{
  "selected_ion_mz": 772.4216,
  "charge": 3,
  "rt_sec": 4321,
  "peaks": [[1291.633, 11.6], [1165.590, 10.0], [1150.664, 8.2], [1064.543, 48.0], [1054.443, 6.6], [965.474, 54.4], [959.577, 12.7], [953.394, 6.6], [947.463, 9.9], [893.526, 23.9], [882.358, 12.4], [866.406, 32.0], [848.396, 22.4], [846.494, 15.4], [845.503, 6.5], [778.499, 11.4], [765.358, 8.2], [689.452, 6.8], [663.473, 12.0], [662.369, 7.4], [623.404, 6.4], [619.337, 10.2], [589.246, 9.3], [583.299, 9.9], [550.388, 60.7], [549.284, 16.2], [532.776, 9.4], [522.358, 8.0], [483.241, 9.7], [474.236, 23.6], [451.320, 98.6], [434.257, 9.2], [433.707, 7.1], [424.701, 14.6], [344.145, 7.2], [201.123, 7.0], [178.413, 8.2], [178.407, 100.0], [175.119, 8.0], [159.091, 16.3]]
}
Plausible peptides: {"(tmtpro)-EN(deam)SETVVTGSLDDLVK(tmtpro)": "99%"}
PTMs: a TMTpro tag on the N-terminus, deamidation on N2 and a TMTpro tag on K16
Precursor error: +1.2 ppm
Bonds covered: 12 of 15
Species: Homo sapiens
Stretches of unproven order: S3-E4, G9-L11
Identified fragments:
- y(1) +K(tmtpro), 451.320
- y(2) +V, 550.388
- y(3) +L, 663.473
- y(4) +D, 778.499
- y(5) +D, 893.526
- y(8) +GSL, 1150.664
- b(1) +(tmtpro)-E, 434.257
- b(2) +N(deam), 549.284
- b(4) +SE, 765.358
- b(5) +T, 866.406
- b(6) +V, 965.474
- b(7) +V, 1064.543
- b(8) +T, 1165.590
- b(5)-H2O, 848.396
- b(6)-H2O, 947.463
- b(10)-H2O, 1291.633
- int. TV, 201.123
- int. LDD, 344.145

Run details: Sample organism: Homo sapiens. Experimental condition: strain: HCT116; material: cell lysate; extract: soluble fraction after 48-58 °C heat gradient; multiplexed treatments: water control, O-acetyl-ADP-ribose, ADP-ribose, nicotinamide, NAD, AMP (1 mM each). The sample was digested using trypsin. Spectra were acquired by HCD fragmentation; the instrument was Orbitrap Fusion Lumos.